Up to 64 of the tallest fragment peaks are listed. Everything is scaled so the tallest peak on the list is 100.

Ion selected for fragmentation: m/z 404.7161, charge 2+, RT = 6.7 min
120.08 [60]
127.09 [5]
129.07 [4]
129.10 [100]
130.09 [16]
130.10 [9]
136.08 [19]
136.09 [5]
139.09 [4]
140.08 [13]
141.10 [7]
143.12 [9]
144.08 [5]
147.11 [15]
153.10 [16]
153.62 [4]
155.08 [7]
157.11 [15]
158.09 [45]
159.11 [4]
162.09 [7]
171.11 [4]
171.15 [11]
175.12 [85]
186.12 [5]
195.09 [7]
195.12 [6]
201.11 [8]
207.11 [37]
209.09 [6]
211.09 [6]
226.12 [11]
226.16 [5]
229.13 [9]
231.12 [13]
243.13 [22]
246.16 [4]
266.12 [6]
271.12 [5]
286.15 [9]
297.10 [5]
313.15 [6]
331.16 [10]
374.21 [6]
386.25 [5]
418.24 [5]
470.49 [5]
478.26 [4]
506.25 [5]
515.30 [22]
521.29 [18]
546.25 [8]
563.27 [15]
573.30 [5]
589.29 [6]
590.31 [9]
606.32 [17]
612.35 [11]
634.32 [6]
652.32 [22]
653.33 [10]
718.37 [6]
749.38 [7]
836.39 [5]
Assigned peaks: 175.12 [y1], 120.08 [imm(F)], 158.09 [y1-NH3], 652.32 [y6], 521.29 [y5], 606.32 [a6], 563.27 [b5], 157.11 [y1-H2O], 229.13 [y2-NH3], 286.15 [y3-NH3], 546.25 [b5-NH3], 374.21 [y4], 634.32 [b6], 506.25 [b4], 271.12 [b2-NH3], 246.16 [y2]
ID: RMFAGAR - confident, 99%
Molecular formula: C34H57N13O8S; Error: +0.3 ppm; Share of listed intensity explained: 39%; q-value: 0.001; Neutral mass: 807.418 Da; Order not fixed by the main ion series: none

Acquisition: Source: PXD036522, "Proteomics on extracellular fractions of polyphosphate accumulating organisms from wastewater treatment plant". Freeze-dried biomass EPS extracted in 0.1 M NaOH at 80 °C, dialysed; bead beating in B-PER/TEAB, acetone precipitation, DTT/IAA, trypsin, Oasis HLB cleanup; label-free DDA shotgun proteomics on EASY nLC 1200 with Q Exactive Plus. Sample details: organism: polyphosphate accumulating organism enrichment (Ca. Accumulibacter, Dechloromonas); material: extracellular polymeric substances of enrichment biomass; treatment: 13C-acetate labelling; medium: mineral medium with acetate and yeast extract; setting: anaerobic-aerobic sequencing batch reactor, end of aerobic phase; extract: alkaline EPS extraction (0.1 M NaOH, 80 °C). The digestion used trypsin. Fragmentation | HCD.